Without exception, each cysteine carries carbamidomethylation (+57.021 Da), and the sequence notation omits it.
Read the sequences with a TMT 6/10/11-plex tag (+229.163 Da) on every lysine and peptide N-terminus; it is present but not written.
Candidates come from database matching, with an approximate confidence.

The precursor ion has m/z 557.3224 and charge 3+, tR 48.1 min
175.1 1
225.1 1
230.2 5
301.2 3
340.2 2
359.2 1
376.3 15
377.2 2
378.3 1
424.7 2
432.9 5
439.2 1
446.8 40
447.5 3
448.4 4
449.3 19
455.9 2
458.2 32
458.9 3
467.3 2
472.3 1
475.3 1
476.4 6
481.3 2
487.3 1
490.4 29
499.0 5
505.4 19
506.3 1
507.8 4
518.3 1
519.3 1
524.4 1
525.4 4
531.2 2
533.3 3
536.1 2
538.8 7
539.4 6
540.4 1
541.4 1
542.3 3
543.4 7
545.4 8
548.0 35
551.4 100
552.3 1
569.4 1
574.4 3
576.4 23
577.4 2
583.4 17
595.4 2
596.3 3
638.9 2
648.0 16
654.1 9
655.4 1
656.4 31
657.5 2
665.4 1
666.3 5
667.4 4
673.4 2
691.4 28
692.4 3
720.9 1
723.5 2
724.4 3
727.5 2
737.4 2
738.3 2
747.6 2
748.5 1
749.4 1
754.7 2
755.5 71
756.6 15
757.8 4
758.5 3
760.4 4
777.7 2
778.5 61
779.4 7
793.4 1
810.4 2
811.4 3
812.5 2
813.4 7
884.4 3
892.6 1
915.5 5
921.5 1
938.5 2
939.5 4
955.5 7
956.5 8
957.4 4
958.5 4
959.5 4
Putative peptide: EIAIVHSDAEK, probability 99%
Modifications: only the fixed ones
Intensity explained: 74%
Bonds covered: 8 of 10
From protein: Pinin (PNN, Q9H307)
Residues the ladder does not order: E1-A3
Identified fragments: y1 376.3; y2 505.4; y3 576.4; y4 691.4; y5 778.5; y6 915.5; y6^2+ 458.2; y7^2+ 507.8; b3 543.4; b5 755.5; b6^2+ 446.8; b7^2+ 490.4; b8^2+ 548.0; b9^2+ 583.4; b10^2+ 648.0; y5-18 760.4; y6-18^2+ 449.3; b3-18 525.4; b4 or y10^2+ 656.4; precursor-18^3+ 551.4; y1 iso1 377.2; y2 iso1 506.3; y3 iso1 577.4; y4 iso1 692.4; b5 iso1 756.6; y5 iso1 779.4

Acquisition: The sample was taken from Homo sapiens. Conditions of this sample: run type: fraction series; strain: Jurkat; material: cells; health: T-cell acute lymphoblastic leukemia cell line; time: 4 hours; tmt channels: vehicle (DMSO) x3, ALV1 1 µM, ALV2 1 µM; fraction: 7. Digestion of the proteins employed trypsin. The mass spectrometer used was Orbitrap Fusion Lumos, with CID as the fragmentation method. Fragment m/z values are accurate only to about 0.5.